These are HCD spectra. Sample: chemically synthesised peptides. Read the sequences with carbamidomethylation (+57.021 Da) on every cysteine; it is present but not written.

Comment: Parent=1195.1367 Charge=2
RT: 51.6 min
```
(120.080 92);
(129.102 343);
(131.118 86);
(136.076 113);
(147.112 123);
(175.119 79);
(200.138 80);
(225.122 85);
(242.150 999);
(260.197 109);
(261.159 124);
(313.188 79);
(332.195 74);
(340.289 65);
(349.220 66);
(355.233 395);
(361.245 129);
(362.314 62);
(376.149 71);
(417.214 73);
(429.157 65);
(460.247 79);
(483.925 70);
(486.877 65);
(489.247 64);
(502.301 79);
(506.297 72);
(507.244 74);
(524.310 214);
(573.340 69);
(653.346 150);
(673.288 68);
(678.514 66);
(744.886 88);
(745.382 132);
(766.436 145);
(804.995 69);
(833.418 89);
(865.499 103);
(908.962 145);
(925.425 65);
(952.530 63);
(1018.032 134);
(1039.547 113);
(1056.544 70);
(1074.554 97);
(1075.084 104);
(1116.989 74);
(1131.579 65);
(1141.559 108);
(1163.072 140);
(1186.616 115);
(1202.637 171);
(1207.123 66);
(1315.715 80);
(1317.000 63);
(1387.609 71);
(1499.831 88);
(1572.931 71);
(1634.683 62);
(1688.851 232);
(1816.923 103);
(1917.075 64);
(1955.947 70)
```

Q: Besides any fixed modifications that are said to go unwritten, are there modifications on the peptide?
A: No.

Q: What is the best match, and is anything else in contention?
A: LQIFAKGNSDIYSSVLEYTLK (99%)

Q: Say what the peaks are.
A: 120.080 immonium F, 129.102 y1-H2O, 136.076 immonium Y, 147.112 y1, 200.138 internal-AK, 225.122 b2-NH3, 242.150 b2, 260.197 y2, 261.159 internal-IF, 332.195 internal-IFA, 355.233 b3, 361.245 y3, 502.301 b4, 506.297 y4-H2O, 507.244 internal-LEYT, 524.310 y4, 573.340 b5, 653.346 y5, 766.436 y6, 865.499 y7, 908.962 y16²⁺, 952.530 y8, 1018.032 y18²⁺, 1039.547 y9, 1056.544 b10-H2O, 1074.554 b10, 1186.616 parent-NH3²⁺, 1202.637 y10, 1315.715 y11, 1688.851 y15, 1816.923 y16

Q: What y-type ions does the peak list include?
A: y1, y2, y3, y4, y5, y6, y7, y8, y9, y10, y11, y15, y16 and y18.

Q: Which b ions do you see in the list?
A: b2, b3, b4, b5 and b10.

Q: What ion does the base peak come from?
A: What appears at m/z 242.150 is b2, namely the first 2 residues (LQ), charge 1+.

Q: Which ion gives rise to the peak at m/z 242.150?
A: Identity of m/z 242.150: b2 - the first 2 residues (LQ), charge 1+.